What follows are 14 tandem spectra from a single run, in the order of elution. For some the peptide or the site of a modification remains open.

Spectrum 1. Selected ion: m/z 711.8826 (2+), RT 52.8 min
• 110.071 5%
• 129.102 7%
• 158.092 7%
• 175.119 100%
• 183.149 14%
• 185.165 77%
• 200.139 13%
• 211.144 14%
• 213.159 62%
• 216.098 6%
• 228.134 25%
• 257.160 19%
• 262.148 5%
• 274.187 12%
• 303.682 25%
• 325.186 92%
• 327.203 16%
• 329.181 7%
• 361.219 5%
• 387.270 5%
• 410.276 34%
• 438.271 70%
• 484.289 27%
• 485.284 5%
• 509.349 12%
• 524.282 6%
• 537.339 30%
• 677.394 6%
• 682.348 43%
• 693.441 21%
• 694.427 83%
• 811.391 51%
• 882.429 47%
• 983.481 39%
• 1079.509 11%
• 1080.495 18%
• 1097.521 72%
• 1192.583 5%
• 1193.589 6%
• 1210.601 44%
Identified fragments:
175.119 → y1 +R
262.148 → y2 +S
361.219 → y3 +V
524.282 → y4 +Y
682.348 → y6 +GT
811.391 → y7 +E
882.429 → y8 +A
983.481 → y9 +T
1097.521 → y10 +N
1210.601 → y11 +I
213.159 → b2 +LV
158.092 → y1-NH3
1079.509 → y10-H2O
1080.495 → y10-NH3
1192.583 → y11-H2O
1193.589 → y11-NH3
185.165 → a2
200.139 → internal-IN-CO
216.098 → internal-NT
228.134 → internal-IN
327.203 → internal-VIN
329.181 → internal-INT
Best hit: LVINTAEGTYVSR - 0.99
Formula: C62H103N17O21; Precursor neutral mass: 1421.751 Da

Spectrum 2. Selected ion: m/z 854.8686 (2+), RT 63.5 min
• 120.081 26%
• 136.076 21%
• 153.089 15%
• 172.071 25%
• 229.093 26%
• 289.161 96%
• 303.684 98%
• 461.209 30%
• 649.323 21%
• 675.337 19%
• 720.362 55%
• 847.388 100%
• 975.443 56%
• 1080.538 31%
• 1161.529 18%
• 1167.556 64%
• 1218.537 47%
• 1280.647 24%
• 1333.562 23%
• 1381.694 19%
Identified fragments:
289.161 → y2 +NR
461.209 → y4 +GD
675.337 → y6 +TI
847.388 → y8 +GD
975.443 → y9 +Q
1161.529 → y10 +W
1218.537 → y11 +G
1333.562 → y12 +D
172.071 → b2 +NG
229.093 → b3 +G
120.081 → imm(F)
Best hit: NGGFDGWQGDTIGDNR - 0.99
Formula: C71H101N23O27; Precursor neutral mass: 1707.723 Da

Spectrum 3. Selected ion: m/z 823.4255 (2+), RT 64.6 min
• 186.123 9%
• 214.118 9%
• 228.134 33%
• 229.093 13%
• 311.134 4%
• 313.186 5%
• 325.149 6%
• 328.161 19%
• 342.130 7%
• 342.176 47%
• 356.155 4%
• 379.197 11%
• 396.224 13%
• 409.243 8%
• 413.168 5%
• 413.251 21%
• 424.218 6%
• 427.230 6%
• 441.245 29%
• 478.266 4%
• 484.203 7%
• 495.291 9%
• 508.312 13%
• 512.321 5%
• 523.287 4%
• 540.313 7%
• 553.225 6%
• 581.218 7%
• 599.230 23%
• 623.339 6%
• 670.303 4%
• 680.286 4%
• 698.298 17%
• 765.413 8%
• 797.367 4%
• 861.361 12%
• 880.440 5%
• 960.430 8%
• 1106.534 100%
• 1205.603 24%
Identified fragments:
409.243 → y3 +YVK
508.312 → y4 +V
623.339 → y5 +D
765.413 → y7 +AA
880.440 → y8 +D
1106.534 → y10 +PE
1205.603 → y11 +V
228.134 → b2 +LN
342.176 → b3 +N
441.245 → b4 +V
540.313 → b5 +V
325.149 → b3-NH3
424.218 → b4-NH3
523.287 → b5-NH3
413.251 → a4
512.321 → a5
186.123 → internal-NV-CO
214.118 → internal-NV
229.093 → internal-NN
313.186 → internal-NVV
328.161 → internal-NNV
342.130 → internal-PED
413.168 → internal-PEDA
427.230 → internal-NNVV
484.203 → internal-PEDAA
599.230 → internal-PEDAAD
Best hit: LNNVVPEDAADVYVK - 0.99
Formula: C73H116N18O25; Precursor neutral mass: 1644.836 Da

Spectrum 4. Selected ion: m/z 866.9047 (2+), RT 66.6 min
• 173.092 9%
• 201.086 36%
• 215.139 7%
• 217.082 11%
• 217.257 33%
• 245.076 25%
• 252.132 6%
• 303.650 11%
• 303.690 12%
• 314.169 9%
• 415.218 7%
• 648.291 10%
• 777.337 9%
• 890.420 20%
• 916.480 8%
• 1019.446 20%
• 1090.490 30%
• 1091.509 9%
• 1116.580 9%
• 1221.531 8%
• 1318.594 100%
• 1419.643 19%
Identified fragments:
648.291 → y5
777.337 → y6 +E
890.420 → y7 +I
1019.446 → y8 +E
1090.490 → y9 +A
1221.531 → y10 +M
1318.594 → y11 +P
1419.643 → y12 +T
201.086 → b2 +AE
314.169 → b3 +I
415.218 → b4 +T
173.092 → a2
215.139 → internal-IT
Best hit: AEITPMAEIETEENR - 0.99
Formula: C71H117N19O29S; Precursor neutral mass: 1731.795 Da

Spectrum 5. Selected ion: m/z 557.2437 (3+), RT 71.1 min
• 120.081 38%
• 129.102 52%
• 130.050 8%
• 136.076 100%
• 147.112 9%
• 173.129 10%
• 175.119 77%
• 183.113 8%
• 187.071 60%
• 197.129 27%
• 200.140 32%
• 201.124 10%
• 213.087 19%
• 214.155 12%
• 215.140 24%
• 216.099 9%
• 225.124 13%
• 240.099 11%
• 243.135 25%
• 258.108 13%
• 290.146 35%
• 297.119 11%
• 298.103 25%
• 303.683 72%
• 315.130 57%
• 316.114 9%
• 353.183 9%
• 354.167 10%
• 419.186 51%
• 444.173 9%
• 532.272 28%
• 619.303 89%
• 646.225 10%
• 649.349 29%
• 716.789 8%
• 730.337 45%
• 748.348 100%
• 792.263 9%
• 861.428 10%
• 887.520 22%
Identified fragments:
175.119 → y1 +R
290.146 → y2 +D
419.186 → y3 +E
532.272 → y4 +I
619.303 → y5 +S
748.348 → y6 +E
861.428 → y7 +L
216.099 → b2 +TN
646.225 → b6
730.337 → y6-H2O
792.263 → b7-NH3
173.129 → internal-SI-CO
183.113 → internal-SI-H2O
187.071 → internal-GE
201.124 → internal-SI
215.140 → internal-LE-CO
225.124 → internal-LE-H2O
243.135 → internal-LE
298.103 → internal-GEE-H2O
316.114 → internal-GEE
136.076 → imm(Y)
Best hit: TNDGEEYLESIEDR - 0.99
Formula: C68H104N18O31; Precursor neutral mass: 1668.709 Da

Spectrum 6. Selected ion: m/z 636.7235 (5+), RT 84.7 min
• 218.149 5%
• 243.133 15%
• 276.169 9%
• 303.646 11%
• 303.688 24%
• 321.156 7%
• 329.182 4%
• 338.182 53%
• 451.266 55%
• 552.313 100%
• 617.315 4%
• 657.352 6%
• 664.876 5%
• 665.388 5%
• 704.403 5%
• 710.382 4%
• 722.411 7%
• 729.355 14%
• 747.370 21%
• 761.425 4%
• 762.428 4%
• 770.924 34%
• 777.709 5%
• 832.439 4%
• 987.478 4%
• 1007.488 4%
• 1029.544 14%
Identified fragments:
338.182 → y2 +YR
451.266 → y3 +I
552.313 → y4 +T
665.388 → y5 +L
722.411 → y6 +G
243.133 → b2 +EI
747.370 → b6
1007.488 → b8 +PY
321.156 → y2-NH3
704.403 → y6-H2O
761.425 → y7-H2O
762.428 → y7-NH3
729.355 → b6-H2O
276.169 → internal-FK
329.182 → internal-GGLT
Best hit: EIFKNDPYKLELIEEHSEDAGGLTIYR - 0.90
Formula: C143H219N35O47; Precursor neutral mass: 3178.581 Da

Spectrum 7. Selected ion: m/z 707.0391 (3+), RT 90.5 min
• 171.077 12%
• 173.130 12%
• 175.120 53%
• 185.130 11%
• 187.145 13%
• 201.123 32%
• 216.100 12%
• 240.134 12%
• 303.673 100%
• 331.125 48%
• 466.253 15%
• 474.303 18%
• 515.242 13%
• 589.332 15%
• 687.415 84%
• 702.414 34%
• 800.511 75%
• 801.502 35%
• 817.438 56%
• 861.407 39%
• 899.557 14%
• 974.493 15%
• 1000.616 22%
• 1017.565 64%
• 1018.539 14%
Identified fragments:
175.120 → y1 +R
474.303 → y4 +LSV
589.332 → y5 +D
702.414 → y6 +L
817.438 → y7 +D
1017.565 → y9 +SL
861.407 → b7
974.493 → b8 +I
240.134 → b2-H2O
Best hit: KEVQFDNIQSLDLDLSVR - 0.90
Formula: C92H151N25O32; Precursor neutral mass: 2118.095 Da
Probably co-isolated: TNDIAGDGTTTATVLTQAIVR, charge 3, m/z 706.70; its peaks: b2 216.100, b3 331.125, b5 515.242, y6 687.415, y9 1000.616

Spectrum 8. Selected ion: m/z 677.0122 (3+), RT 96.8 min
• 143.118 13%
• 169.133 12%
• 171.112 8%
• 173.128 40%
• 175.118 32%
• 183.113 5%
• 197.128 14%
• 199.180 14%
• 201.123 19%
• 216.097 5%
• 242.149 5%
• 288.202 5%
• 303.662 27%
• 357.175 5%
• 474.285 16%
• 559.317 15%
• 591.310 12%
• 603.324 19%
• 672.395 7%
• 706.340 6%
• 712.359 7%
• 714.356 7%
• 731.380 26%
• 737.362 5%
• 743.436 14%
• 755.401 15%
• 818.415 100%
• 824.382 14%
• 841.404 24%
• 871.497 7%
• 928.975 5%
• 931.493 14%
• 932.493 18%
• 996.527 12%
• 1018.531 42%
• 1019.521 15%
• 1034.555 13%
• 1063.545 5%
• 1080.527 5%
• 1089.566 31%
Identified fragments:
175.118 → y1 +R
288.202 → y2 +L
474.285 → y3 +W
603.324 → y4 +E
731.380 → y5 +Q
818.415 → y6 +S
931.493 → y7 +I
1018.531 → y8 +S
1089.566 → y9 +A
712.359 → b6
841.404 → b7 +E
714.356 → y5-NH3
824.382 → b7-NH3
1080.527 → b10-H2O
199.180 → a2
143.118 → internal-VA-CO
171.112 → internal-VA
173.128 → internal-SI-CO
183.113 → internal-SI-H2O
201.123 → internal-SI
216.097 → internal-SQ
242.149 → internal-LQ
357.175 → internal-QEV
Best hit: LLQNDQEVASISQEWLR - 0.90
Formula: C88H141N25O30; Precursor neutral mass: 2028.015 Da

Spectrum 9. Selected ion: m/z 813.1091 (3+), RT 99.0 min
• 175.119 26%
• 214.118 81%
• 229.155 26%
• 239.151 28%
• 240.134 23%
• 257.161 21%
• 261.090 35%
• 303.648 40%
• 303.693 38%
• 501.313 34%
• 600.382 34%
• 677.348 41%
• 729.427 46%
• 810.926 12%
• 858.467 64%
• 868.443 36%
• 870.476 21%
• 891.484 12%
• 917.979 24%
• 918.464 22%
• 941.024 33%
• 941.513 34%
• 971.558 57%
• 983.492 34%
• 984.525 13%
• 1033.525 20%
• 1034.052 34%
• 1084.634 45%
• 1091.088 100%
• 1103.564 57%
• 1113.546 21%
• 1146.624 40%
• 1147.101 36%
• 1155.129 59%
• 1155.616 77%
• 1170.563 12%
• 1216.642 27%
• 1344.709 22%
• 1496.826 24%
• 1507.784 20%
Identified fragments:
175.119 → y1 +R
501.313 → y4 +IVN
600.382 → y5 +V
729.427 → y6 +E
858.467 → y7 +E
971.558 → y8 +L
1084.634 → y9 +I
1496.826 → y13
891.484 → y15++ +ER
941.024 → y16++ +V
1034.052 → y17++ +W
1091.088 → y18++ +N
1155.129 → y19++ +Q
257.161 → b2 +KQ
677.348 → b11++
239.151 → b2-H2O
240.134 → b2-NH3
214.118 → internal-VN
Best hit: KQNWVERPSLDILEEVIVNR - 0.99
Formula: C108H177N31O33; Precursor neutral mass: 2436.305 Da

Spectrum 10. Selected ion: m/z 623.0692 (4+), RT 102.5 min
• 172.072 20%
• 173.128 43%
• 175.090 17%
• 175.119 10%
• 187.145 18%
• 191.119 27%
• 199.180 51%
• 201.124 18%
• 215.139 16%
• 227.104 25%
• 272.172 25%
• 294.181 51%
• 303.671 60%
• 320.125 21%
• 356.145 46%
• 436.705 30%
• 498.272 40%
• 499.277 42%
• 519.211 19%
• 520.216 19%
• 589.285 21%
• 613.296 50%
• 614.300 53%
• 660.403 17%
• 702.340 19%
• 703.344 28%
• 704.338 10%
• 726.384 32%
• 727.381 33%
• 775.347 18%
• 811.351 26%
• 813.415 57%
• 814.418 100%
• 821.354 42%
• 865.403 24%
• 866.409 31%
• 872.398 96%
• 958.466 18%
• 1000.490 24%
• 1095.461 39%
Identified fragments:
175.119 → y1 +R
589.285 → y4 +NHY
775.347 → y6 +AD
872.398 → y7 +P
436.705 → y7++
172.072 → b2 +NG
613.296 → b6-NH3
Best hit: NGMTLIDKLVSQGFLPADNHYR - 0.60
Precursor neutral mass: 2488.248 Da

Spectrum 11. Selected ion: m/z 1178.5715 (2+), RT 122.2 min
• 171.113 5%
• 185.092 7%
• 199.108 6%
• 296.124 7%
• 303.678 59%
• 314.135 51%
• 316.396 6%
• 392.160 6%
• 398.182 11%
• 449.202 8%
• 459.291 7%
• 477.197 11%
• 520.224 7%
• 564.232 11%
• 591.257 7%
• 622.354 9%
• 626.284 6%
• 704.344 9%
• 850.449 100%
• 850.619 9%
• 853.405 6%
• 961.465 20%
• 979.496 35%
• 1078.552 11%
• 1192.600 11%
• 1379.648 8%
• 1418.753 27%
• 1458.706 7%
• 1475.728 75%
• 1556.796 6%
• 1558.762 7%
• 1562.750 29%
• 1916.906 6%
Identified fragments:
459.291 → y4
622.354 → y5 +Y
850.449 → y7 +PM
979.496 → y8 +E
1078.552 → y9 +V
1192.600 → y10 +N
1475.728 → y12 +PW
1562.750 → y13 +S
961.465 → y8-H2O
1458.706 → y12-NH3
171.113 → internal-GL
185.092 → internal-SP
199.108 → internal-PT
296.124 → internal-PTD-H2O
314.135 → internal-PTD
392.160 → internal-PMY
398.182 → internal-PWN
477.197 → internal-PTDY
520.224 → internal-PMYQ
564.232 → internal-PTDYS
591.257 → internal-PMYQA
704.344 → internal-PMYQAL
Best hit: FGLPTDYSPWNVEPMYQALK - 0.90
Formula: C111H158N24O31S; Precursor neutral mass: 2355.128 Da

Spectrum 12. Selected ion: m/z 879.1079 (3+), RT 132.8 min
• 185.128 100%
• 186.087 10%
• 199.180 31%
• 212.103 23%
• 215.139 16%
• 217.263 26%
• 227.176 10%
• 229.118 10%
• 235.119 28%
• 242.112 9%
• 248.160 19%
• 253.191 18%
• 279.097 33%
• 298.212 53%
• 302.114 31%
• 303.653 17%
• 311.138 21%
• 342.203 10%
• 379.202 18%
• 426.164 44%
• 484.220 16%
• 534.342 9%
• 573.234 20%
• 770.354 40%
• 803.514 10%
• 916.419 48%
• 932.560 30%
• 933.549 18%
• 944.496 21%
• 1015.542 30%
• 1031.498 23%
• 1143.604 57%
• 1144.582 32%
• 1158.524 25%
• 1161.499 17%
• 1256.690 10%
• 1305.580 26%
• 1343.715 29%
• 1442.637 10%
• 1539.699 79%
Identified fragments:
248.160 → y2 +TK
379.202 → y3 +M
916.419 → y7
1158.524 → y9 +NQ
1305.580 → y10 +F
1442.637 → y11 +H
1539.699 → y12 +P
770.354 → y12++
185.128 → b2 +LA
298.212 → b3 +L
342.203 → internal-LLD
426.164 → internal-DYF
573.234 → internal-DYFF
Best hit: LALLDYFFLPHFNQPYNYMTK - 0.90
Formula: C129H179N27O31S; Precursor neutral mass: 2634.302 Da
Probably co-isolated: WDISIQADLVEEIAR, charge 2, m/z 879.46; its peaks: b2 302.114, y8 944.496, y9 1015.542, y10 1143.604, y11 1256.690, y12 1343.715

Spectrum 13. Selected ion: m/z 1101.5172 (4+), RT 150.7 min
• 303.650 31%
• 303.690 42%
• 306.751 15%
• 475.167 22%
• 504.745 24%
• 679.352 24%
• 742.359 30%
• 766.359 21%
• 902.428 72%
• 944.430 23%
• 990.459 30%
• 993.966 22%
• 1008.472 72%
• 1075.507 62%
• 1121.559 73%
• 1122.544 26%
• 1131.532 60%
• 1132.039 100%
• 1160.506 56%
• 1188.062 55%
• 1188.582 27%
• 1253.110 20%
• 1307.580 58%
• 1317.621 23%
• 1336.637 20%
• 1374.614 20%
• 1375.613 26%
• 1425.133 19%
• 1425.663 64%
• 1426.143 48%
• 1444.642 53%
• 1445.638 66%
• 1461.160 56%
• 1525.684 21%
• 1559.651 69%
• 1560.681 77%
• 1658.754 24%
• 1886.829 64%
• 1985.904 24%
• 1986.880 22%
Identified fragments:
902.428 → y8
1160.506 → y10 +EE
1307.580 → y11 +F
1444.642 → y12 +H
1559.651 → y13 +D
1658.754 → y14 +V
1886.829 → y16 +DL
1985.904 → y17 +V
1131.532 → y19++ +LY
1188.062 → y20++ +I
1374.614 → y23++ +DEE
1425.133 → y24++ +T
679.352 → b6
766.359 → b7 +S
1008.472 → b9 +QN
504.745 → b9++
1121.559 → b10 +I
1336.637 → b12 +TN
742.359 → b13++ +F
1122.544 → y19-H2O++
1525.684 → y26-NH3++
990.459 → b9-H2O
1132.039 → y19++ isotope
1445.638 → y12 isotope
Best hit: EIGEHLSQNITNFATDEEILYVDLVDHFEEGTYYAATR - 0.90
Formula: C196H288N48O68; Precursor neutral mass: 4402.040 Da

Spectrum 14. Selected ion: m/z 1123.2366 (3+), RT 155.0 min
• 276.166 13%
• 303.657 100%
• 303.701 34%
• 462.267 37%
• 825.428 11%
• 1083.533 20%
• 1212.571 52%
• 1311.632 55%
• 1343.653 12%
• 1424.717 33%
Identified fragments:
276.166 → y2 +TR
462.267 → y4 +SV
1083.533 → y9
1212.571 → y10 +E
1311.632 → y11 +V
1424.717 → y12 +I
1343.653 → b12
Best hit: LSELQAETQTIEIDTASLIVEEETYVSVTR - 0.60
Precursor neutral mass: 3366.688 Da

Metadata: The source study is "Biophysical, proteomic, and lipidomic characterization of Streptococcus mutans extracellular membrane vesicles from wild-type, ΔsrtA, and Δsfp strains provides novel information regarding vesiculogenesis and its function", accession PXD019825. The material is from Streptococcus mutans serotype C. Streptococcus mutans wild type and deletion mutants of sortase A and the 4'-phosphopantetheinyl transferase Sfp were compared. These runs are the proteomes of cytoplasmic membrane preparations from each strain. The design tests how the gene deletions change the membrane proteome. Conditions of this sample: material: cytoplasmic membrane; medium: Terleckyj defined medium; genotype: wild type. Proteolysis: trypsin. Measurements were performed with Q Exactive HF as the instrument.